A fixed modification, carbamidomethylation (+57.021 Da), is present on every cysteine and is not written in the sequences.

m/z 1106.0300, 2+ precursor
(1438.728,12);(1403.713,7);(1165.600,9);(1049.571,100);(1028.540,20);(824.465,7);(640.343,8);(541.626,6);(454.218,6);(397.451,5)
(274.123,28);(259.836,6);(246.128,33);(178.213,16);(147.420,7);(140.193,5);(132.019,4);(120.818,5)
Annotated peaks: 640.343 (y5) | 824.465 (y7 +AL) | 1049.571 (y9 +PQ) | 274.123 (b2 +CI) | 1403.713 (y12-NH3) | 246.128 (a2)
Proposed peptides:
* CILEQM[Oxidation]QQDPQALQDHLK (tentative)
Measured neutral mass: 2210.045 Da

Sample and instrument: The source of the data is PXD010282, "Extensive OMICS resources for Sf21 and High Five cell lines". Species listed for the study: Spodoptera frugiperda and Trichoplusia ni. The sample: strain: High Five; material: cells; extract: tryptic peptides, high pH reversed-phase prefractionated; method: MaxQuant Andromeda peak list, HCD FTMS. Proteins were subjected to digestion with trypsin. These are deconvoluted peaks, so an ion of higher charge, the precursor included, can appear at its 1+ m/z.